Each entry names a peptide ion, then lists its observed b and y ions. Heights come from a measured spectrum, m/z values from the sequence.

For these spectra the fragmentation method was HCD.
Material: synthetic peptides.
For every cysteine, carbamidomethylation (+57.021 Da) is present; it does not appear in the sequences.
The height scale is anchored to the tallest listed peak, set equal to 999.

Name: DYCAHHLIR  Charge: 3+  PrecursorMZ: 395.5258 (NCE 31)
175.1190   266 "y1"
201.1472   4 "y3^2"
269.6766   216 "y4^2"
279.0975   80 "b2"
288.2030   149 "y2"
338.2061   591 "y5^2"
373.7246   373 "y6^2"
392.6452   1 "b6^2"
401.2871   285 "y3"
439.1282   25 "b3"
453.7400   999 "y7^2"
535.2716   127 "y8^2"
538.3460   577 "y4"
647.2242   3 "b5"
675.4049   171 "y5"
746.4420   67 "y6"
784.2831   1 "b6"
906.4727   7 "y7"

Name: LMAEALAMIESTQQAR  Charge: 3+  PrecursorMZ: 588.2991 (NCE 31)
175.1190   969 "y1"
245.1318   424 "b2"
246.1561   283 "y2"
316.1689   310 "b3"
345.6801   8 "y6^2"
374.2146   250 "y3"
410.2014   25 "y7^2"
445.2115   97 "b4"
502.2732   302 "y4"
516.2487   236 "b5"
532.2637   43 "y9^2"
603.3209   452 "y5"
624.3243   23 "y11^2"
629.3327   763 "b6"
690.3529   999 "y6"
700.3698   652 "b7"
724.3641   10 "y13^2"
819.3955   857 "y7"
831.4103   255 "b8"
932.4796   245 "y8"
944.4944   11 "b9"
1063.5200   120 "y9"
1134.5571   80 "y10"
1318.6783   37 "y12"

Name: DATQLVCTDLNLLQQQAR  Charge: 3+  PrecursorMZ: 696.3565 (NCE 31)
175.1190   369 "y1"
187.0713   274 "b2"
246.1561   103 "y2"
288.1190   155 "b3"
374.2146   202 "y3"
416.1776   299 "b4"
502.2732   795 "y4"
529.2617   212 "b5"
628.3301   140 "b6"
630.3318   649 "y5"
743.4158   999 "y6"
779.9039   48 "y13^2"
856.4999   279 "y7"
970.5428   178 "y8"
1004.4354   133 "b9"
1117.5194   45 "b10"
1198.6538   70 "y10"
1299.7015   35 "y11"
1344.6464   117 "b12"
1459.7322   59 "y12"

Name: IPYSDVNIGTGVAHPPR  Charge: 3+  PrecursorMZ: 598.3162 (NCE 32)
175.1190   177 "y1"
211.1441   208 "b2"
253.6453   52 "y4^2"
289.1639   117 "y5^2"
338.6981   37 "y6^2"
367.2088   109 "y7^2"
369.2245   999 "y3"
374.2074   18 "b3"
417.7327   37 "y8^2"
446.2434   139 "y9^2"
461.2395   40 "b4"
502.7854   41 "y10^2"
506.2834   138 "y4"
559.8069   87 "y11^2"
576.2664   45 "b5"
577.3205   279 "y5"
609.3411   84 "y12^2"
666.8546   71 "y13^2"
675.3348   89 "b6"
676.3889   72 "y6"
710.3706   369 "y14^2"
733.4104   213 "y7"
761.3884   34 "b15^2"
789.3777   157 "b7"
791.9023   196 "y15^2"
834.4581   144 "y8"
840.4286   174 "y16^2"
891.4796   441 "y9"
902.4618   16 "b8"
1004.5636   30 "y10"
1117.5524   19 "b11"
1118.6066   73 "y11"
1287.6580   17 "b13"
1332.7019   19 "y13"
1419.7339   14 "y14"

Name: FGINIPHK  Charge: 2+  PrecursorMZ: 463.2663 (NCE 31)
147.1128   282 "y1"
205.0972   355 "b2"
284.1717   183 "y2"
304.6794   14 "y5^2"
318.1812   16 "b3"
361.2214   98 "y6^2"
381.2245   999 "y3"
389.7321   99 "y7^2"
432.2242   82 "b4"
494.3085   135 "y4"
545.3082   125 "b5"
608.3515   314 "y5"
721.4355   189 "y6"
778.4570   482 "y7"

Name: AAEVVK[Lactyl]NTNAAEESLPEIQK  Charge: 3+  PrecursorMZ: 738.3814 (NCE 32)
143.0815   332 "b2"
147.1128   156 "y1"
272.1241   233 "b3"
275.1714   152 "y2"
307.6790   207 "y5^2"
335.6921   27 "b6^2"
371.1925   324 "b4"
388.2554   60 "y3"
472.2584   29 "y8^2"
517.2980   29 "y4"
535.7775   54 "b10^2"
572.2982   22 "y10^2"
614.3508   999 "y5"
664.8383   24 "y12^2"
670.3770   97 "b6"
715.3621   172 "y13^2"
727.4349   62 "y6"
800.3967   74 "b15^2"
814.4669   253 "y7"
943.5095   179 "y8"
1070.5476   28 "b10"
1071.5499   22 "y19^2"
1072.5521   186 "y9"
1141.5848   12 "b11"
1143.5892   27 "y10"
1214.6263   93 "y11"
1328.6692   28 "y12"
1543.7599   15 "y14"

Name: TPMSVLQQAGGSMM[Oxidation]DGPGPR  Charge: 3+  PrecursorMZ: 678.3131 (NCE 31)
165.1002   9 "y3^2"
175.1190   999 "y1"
199.1077   120 "b2"
272.1717   145 "y2"
426.2459   135 "y4"
438.6888   25 "y8^2"
482.2048   9 "y9^2"
483.2674   370 "y5"
516.2487   183 "b5"
539.2263   127 "y11^2"
574.7448   3 "y12^2"
598.2944   243 "y6"
629.3327   121 "b6"
745.3298   144 "y7"
757.3913   155 "b7"
876.3702   96 "y8"
885.4499   64 "b8"
956.4870   26 "b9"
963.4023   48 "y9"
966.4423   4 "y19^2"
1020.4237   52 "y10"
1070.5299   17 "b11"
1077.4452   338 "y11"
1148.4823   106 "y12"
1276.5409   6 "y13"

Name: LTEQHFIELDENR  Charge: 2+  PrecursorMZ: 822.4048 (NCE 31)
175.1190   747 "y1"
215.1390   188 "b2"
289.1619   284 "y2"
344.1816   256 "b3"
388.1827   121 "y6^2"
418.2045   517 "y3"
472.2402   157 "b4"
518.2589   15 "y8^2"
533.2314   231 "y4"
556.2928   62 "b9^2"
586.7884   404 "y9^2"
609.2991   512 "b5"
646.3155   211 "y5"
650.8177   167 "y10^2"
715.3389   165 "y11^2"
756.3675   262 "b6"
765.8628   75 "y12^2"
775.3581   229 "y6"
869.4516   249 "b7"
888.4421   773 "y7"
998.4942   103 "b8"
1035.5105   999 "y8"
1172.5695   309 "y9"
1300.6281   188 "y10"
1355.6478   16 "b11"

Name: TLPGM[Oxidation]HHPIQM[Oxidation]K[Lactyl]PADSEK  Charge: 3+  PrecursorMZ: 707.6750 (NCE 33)
147.1128   183 "y1"
215.1390   286 "b2"
275.1294   90 "y5^2"
276.1554   35 "y2"
323.6558   38 "y6^2"
363.1874   385 "y3"
478.2144   141 "y4"
549.2515   93 "y5"
561.2608   37 "y9^2"
617.8029   45 "y10^2"
646.3043   999 "y6"
666.3292   259 "y11^2"
734.8586   92 "y12^2"
803.3881   67 "y13^2"
846.4203   187 "y7"
905.4166   80 "y15^2"
923.4348   76 "b16^2"
953.9429   539 "y16^2"
993.4557   143 "y8"
1121.5143   104 "y9"
1234.5984   48 "y10"
1331.6511   292 "y11"
1468.7101   67 "y12"

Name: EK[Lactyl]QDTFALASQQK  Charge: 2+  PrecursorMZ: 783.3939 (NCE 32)
147.1128   821 "y1"
275.1714   248 "y2"
330.1660   723 "b2"
373.2138   24 "y7^2"
403.2299   208 "y3"
458.2245   339 "b3"
490.2620   999 "y4"
554.7853   56 "y10^2"
561.2991   891 "y5"
646.3119   142 "b11^2"
674.2991   46 "b5"
674.3832   634 "y6"
718.8726   115 "y12^2"
745.4203   783 "y7"
892.4047   431 "b7"
892.4887   440 "y8"
993.5364   322 "y9"
1005.4888   311 "b8"
1108.5634   396 "y10"
1236.6219   117 "y11"

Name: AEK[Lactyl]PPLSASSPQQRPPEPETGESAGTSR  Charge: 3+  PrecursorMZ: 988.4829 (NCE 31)
175.1190   501 "y1"
201.0870   76 "b2"
262.1510   20 "y2"
354.1696   13 "y7^2"
398.2160   12 "b7^2"
401.2031   581 "b3"
420.2201   16 "y4"
433.2041   20 "y9^2"
477.2505   5 "b9^2"
498.2558   26 "b4"
546.2518   32 "y11^2"
578.2892   15 "y6"
595.3086   11 "b5"
707.8259   89 "y14^2"
708.3926   54 "b6"
764.3533   27 "y8"
785.8764   45 "y15^2"
795.4247   10 "b7"
866.4618   18 "b8"
962.4614   186 "y18^2"
1005.9774   103 "y19^2"
1049.4934   230 "y20^2"
1085.0120   72 "y21^2"
1091.4963   104 "y11"
1128.5280   337 "y22^2"
1185.0701   11 "y23^2"
1233.5964   235 "y24^2"
1237.0957   27 "b23^2"
1282.1228   999 "y25^2"

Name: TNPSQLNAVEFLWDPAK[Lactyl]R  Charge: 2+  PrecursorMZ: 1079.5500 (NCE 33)
175.1190   114 "y1"
216.0979   109 "b2"
313.1506   177 "b3"
375.2350   13 "y2"
528.2413   17 "b5"
543.3250   999 "y4"
641.3253   40 "b6"
658.3519   89 "y5"
826.4053   23 "b8"
844.4312   119 "y6"
957.5153   83 "y7"
1104.5836   131 "y8"
1233.6262   232 "y9"
1332.6947   134 "y10"
1403.7318   94 "y11"
1500.7482   24 "b13"
1517.7747   167 "y12"
1630.8588   76 "y13"
1845.9493   16 "y15"

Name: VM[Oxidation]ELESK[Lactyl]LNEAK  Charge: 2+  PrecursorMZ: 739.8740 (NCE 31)
147.1128   381 "y1"
218.1499   304 "y2"
247.1111   940 "b2"
347.1925   123 "y3"
376.1537   889 "b3"
431.2375   355 "y7^2"
461.2354   580 "y4"
489.2378   176 "b4"
495.7588   39 "y8^2"
574.3195   324 "y5"
618.2803   40 "b5"
631.3027   5 "b10^2"
705.3124   3 "b6"
774.4356   150 "y6"
861.4677   557 "y7"
905.4285   54 "b7"
990.5102   999 "y8"
1103.5942   626 "y9"
1132.5554   6 "b9"
1232.6368   992 "y10"
1261.5980   9 "b10"
1379.6722   26 "y11"

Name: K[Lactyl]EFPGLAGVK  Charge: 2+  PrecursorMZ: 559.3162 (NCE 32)
147.1128   326 "y1"
244.1656   116 "y5^2"
246.1812   53 "y2"
321.2027   31 "y7^2"
330.1660   999 "b2"
374.2398   133 "y4"
394.7369   45 "y8^2"
459.2582   6 "y9^2"
477.2344   260 "b3"
486.2635   117 "b9^2"
487.3239   56 "y5"
544.3453   157 "y6"
631.3086   23 "b5"
641.3981   773 "y7"
788.4665   475 "y8"
815.4298   11 "b7"
872.4512   3 "b8"
917.5091   179 "y9"
971.5197   5 "b9"